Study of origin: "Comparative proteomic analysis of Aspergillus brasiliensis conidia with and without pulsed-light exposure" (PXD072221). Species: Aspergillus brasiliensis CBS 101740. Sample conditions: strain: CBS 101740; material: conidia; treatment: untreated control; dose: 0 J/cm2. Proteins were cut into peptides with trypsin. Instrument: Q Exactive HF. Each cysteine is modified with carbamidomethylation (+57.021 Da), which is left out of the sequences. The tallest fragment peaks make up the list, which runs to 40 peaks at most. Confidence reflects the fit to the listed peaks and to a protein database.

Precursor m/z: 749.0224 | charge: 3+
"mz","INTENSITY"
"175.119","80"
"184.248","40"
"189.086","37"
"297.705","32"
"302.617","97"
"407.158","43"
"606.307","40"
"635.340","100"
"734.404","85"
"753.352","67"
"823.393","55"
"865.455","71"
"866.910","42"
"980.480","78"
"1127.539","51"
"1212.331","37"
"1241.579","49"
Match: QPDTANLTYNFDMVSTSGRK
ID confidence: 0.90
Elemental formula: C95H149N27O34S
Monoisotopic mass: 2244.0481 Da
Backbone bonds with an ion: 8 of 19
Source protein: Cholesterol oxidase (ASPBRDRAFT_204420, A0A1L9URA2)
Location: 806-825
Organism: Aspergillus brasiliensis
Residues whose order the peaks leave open: Q1-A5, N6-L7, T8-Y9, S15-K20
Explained peaks: 189.09 -> int. ST, 635.34 -> y6, 734.40 -> y7, 753.35 -> y13++, 823.39 -> b8-H2O, 865.46 -> y8, 866.91 -> y15++, 980.48 -> y9, 1127.54 -> y10, 1241.58 -> y11